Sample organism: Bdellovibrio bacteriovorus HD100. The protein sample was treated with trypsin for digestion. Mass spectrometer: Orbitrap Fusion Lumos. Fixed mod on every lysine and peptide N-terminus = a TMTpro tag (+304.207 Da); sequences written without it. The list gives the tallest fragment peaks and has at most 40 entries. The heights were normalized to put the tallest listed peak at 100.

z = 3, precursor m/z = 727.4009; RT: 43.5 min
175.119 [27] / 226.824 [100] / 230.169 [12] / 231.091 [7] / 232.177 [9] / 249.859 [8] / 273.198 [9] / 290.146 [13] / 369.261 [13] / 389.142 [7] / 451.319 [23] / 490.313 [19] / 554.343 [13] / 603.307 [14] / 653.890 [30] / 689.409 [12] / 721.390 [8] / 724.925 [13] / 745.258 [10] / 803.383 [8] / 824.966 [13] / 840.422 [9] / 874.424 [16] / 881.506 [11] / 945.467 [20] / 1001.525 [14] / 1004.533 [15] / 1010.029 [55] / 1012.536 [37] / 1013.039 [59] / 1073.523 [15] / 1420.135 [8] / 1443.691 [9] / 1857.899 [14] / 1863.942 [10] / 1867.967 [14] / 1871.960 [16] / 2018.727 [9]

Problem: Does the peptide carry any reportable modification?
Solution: No, nothing to report.

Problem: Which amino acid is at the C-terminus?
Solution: Arginine, written R.

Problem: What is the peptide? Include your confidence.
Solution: KNQQQAAAEAIEDR
Confidence in the match: almost certain

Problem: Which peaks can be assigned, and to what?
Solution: y1 +R (175.119) | y2 +D (290.146) | y5 +AIE (603.307) | y7 +AE (803.383) | y8 +A (874.424) | y9 +A (945.467) | y10 +Q (1073.523) | y13 +NQQ (1443.691) | b1(2+) +K (369.261) | b3(2+) +NQ (490.313) | b4(2+) +Q (554.343) | b6(2+) +QA (653.890) | b7(2+) +A (689.409) | b8(2+) +A (724.925) | b10(2+) +EA (824.966) | b11(2+) +I (881.506) | precursor-H2O(3+) (721.390)

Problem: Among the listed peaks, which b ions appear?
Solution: b1, b3, b4, b6, b7, b8, b10 and b11.

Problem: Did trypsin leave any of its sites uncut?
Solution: 1 (after K1).

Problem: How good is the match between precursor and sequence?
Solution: The expected m/z is 727.4020, making the error -1.5 ppm.

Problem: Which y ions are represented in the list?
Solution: y1, y2, y5, y7, y8, y9, y10 and y13.